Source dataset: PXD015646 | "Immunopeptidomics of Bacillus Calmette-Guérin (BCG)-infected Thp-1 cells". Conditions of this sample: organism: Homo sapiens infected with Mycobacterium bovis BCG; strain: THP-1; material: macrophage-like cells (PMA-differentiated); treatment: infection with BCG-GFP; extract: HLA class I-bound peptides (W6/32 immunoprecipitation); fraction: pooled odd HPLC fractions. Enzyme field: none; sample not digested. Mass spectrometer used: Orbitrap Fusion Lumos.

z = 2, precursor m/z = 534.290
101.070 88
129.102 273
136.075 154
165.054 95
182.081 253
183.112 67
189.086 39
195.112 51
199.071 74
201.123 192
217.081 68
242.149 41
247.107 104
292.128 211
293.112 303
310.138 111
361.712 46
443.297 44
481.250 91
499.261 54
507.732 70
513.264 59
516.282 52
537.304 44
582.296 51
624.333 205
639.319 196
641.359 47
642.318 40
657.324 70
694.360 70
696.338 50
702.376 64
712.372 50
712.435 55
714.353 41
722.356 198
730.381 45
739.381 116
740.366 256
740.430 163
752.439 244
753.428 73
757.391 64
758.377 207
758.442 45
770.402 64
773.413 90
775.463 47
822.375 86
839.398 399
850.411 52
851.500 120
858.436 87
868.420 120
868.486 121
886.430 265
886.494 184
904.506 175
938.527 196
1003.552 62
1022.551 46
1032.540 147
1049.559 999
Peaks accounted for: y1 (182.081), y2 (310.138), y4 (537.304), y5 (624.333), y6 (752.439), y7 (851.500), y8 (938.527), b2 (217.081), b7 (758.442), b8 (886.494), y2-H2O (292.128), y2-NH3 (293.112), b2-H2O (199.071), b5-H2O (513.264), b6-H2O (641.359), b7-H2O (740.430), b8-H2O (868.486), a2 (189.086), int. VKSK (443.297), Q immonium (101.070), Y immonium (136.075)
What it could be:
* ESVKSKVQY [99%]
Chemical formula: C47H78N12O16 | Intensity explained: 34% | Cleavages seen: 7 of 8 | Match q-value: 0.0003 | Protein: Chitinase-3-like protein 1 (CHI3L1, P36222) | Protein positions: 332-340 | Stretches of unproven order: K6-V7